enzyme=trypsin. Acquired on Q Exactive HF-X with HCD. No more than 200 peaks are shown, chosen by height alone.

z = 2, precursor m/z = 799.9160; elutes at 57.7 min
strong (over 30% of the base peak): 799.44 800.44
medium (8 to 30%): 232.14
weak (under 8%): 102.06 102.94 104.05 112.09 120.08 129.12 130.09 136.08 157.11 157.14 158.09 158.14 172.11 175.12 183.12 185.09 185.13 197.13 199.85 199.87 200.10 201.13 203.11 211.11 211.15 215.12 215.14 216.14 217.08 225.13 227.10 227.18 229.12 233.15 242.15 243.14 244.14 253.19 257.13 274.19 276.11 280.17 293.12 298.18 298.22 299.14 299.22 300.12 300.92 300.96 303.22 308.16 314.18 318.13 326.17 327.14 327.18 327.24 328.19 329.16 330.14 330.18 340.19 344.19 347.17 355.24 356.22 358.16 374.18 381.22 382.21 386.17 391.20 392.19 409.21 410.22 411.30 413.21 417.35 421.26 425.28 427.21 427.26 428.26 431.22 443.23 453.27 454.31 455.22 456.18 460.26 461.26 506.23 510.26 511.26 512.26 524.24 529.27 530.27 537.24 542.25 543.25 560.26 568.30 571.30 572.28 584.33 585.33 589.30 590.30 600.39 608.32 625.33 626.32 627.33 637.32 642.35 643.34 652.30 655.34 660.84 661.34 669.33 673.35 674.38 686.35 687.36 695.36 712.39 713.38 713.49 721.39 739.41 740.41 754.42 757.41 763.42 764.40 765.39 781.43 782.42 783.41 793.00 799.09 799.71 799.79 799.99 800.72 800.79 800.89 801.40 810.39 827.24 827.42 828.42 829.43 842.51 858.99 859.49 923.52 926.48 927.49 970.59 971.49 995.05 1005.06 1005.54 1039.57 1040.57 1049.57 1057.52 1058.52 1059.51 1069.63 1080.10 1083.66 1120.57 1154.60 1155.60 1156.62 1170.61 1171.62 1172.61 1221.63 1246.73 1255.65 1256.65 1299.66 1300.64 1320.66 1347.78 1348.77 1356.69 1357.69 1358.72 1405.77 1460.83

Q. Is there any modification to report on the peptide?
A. None to report.

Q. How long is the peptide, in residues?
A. 13 residues in total.

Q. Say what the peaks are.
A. 175.12 = y(1) +R, 274.19 = y(2) +V, 421.26 = y(3) +F, 584.33 = y(4) +Y, 712.39 = y(5) +Q, 827.42 = y(6) +D, 926.48 = y(7) +V, 1039.57 = y(8) +L, 1154.60 = y(9) +D, 1255.65 = y(10) +T, 1356.69 = y(11) +T, 243.14 = b(2) +EL, 344.19 = b(3) +T, 560.26 = b(5) +TD, 673.35 = b(6) +L, 157.11 = y(1)-18, 158.09 = y(1)-17, 695.36 = y(5)-17, 810.39 = y(6)-17, 225.13 = b(2)-18, 326.17 = b(3)-18, 542.25 = b(5)-18, 655.34 = b(6)-18, 102.06 = a(1), 215.14 = a(2), 300.12 = int TTD-18, 318.13 = int TTD, 328.19 = int DLV, 431.22 = int LTTD, 506.23 = int VDQY, 112.09 = Imm-R-17, 120.08 = Imm-F, 129.12 = Imm-R, 136.08 = Imm-Y, 216.14 = a(2)+i, 244.14 = b(2)+i, 327.18 = b(3)-18+i, 543.25 = b(5)-18+i, 585.33 = y(4)+i, 828.42 = y(6)+i, 829.43 = y(6)+2i, 927.49 = y(7)+i, 1040.57 = y(8)+i, 1155.60 = y(9)+i, 1256.65 = y(10)+i, 1357.69 = y(11)+i

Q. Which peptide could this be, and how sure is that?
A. ELTTDLVDQYFVR, 0.99
Another precursor seems to contribute: EVYYEANAITYLQELPSIKR, 3+, precursor 800.76. Ions: 229.12 = b(2), 303.22 = y(2), 600.39 = y(5), 842.51 = y(7), 1083.66 = y(9), 1246.73 = y(10), 1347.78 = y(11)